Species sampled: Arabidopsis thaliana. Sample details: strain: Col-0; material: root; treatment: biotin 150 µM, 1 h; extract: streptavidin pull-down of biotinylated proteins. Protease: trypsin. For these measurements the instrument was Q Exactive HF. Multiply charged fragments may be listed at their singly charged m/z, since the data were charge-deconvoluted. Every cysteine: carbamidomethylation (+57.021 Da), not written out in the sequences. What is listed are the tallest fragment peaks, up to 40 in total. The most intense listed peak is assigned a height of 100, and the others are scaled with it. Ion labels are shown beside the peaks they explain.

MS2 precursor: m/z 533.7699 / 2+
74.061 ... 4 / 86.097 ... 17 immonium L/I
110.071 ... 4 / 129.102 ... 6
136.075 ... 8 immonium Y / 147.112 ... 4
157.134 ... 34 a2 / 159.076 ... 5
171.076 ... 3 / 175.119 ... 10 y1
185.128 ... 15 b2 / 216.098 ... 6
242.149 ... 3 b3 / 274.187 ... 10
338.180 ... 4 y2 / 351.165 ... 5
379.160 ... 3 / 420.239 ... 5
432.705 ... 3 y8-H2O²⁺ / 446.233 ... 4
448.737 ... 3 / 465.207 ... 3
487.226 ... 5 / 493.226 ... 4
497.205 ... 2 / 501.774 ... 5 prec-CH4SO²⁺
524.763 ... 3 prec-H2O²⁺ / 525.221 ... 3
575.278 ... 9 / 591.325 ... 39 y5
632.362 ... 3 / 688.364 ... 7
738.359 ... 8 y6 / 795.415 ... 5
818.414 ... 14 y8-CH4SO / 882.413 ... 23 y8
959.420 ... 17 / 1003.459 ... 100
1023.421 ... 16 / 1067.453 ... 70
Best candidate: ALGSM[Oxidation]PGVYR (99%)
PTMs: oxidation on M5
Calculated mass: 1065.5277 Da
Error: -2.3 ppm
Intensity explained: 38%
Cleavages seen: 6 of 9
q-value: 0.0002
Measured neutral mass: 1065.525 Da